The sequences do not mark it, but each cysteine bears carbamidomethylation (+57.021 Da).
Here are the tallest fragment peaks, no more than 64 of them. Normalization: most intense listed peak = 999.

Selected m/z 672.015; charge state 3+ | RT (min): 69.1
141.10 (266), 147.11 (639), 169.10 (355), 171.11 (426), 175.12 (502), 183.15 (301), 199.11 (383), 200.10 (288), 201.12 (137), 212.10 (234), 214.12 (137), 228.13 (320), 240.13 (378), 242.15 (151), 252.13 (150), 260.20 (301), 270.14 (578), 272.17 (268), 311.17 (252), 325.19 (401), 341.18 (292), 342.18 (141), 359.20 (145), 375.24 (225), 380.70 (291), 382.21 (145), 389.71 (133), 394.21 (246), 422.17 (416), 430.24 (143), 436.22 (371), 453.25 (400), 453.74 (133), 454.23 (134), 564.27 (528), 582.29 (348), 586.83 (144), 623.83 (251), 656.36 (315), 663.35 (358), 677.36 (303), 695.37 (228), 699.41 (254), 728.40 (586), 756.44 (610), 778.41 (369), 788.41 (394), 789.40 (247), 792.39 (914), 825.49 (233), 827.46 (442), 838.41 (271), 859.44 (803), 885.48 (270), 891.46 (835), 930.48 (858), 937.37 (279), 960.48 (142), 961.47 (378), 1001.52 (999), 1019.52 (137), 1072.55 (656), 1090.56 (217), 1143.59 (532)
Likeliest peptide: EPVQQLTQAQVEQM[+15.9949]QLK (99%)
Modifications: oxidation on M14 | Backbone bonds with an ion: 10 of 16 | Taxon: Mus musculus | Measured neutral mass: 2013.023 Da | Stretches of unproven order: E1-Q4, T7-Q8, Q13-Q15
Ion assignments: 147.11 [y1]; 199.11 [a2]; 260.20 [y2]; 325.19 [internal PVQ]; 436.22 [b4-H2O]; 453.25 [internal PVQQ]; 454.23 [b4]; 564.27 [b5-H2O]; 582.29 [b5]; 663.35 [y5]; 677.36 [b6-H2O]; 695.37 [b6]; 778.41 [b7-H2O]; 792.39 [y6]; 827.46 [y7-CH4SO]; 891.46 [y7]; 1001.52 [y8-H2O]; 1019.52 [y8]; 1072.55 [y9-H2O]; 1090.56 [y9]

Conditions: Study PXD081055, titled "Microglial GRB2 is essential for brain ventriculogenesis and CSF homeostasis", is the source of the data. Species: Mus musculus. Conditions of this sample: material: whole brain; genotype: wild type (Grb2 fl/fl control). Proteins were proteolysed with trypsin. Instrument = Q Exactive Plus; fragmentation = HCD.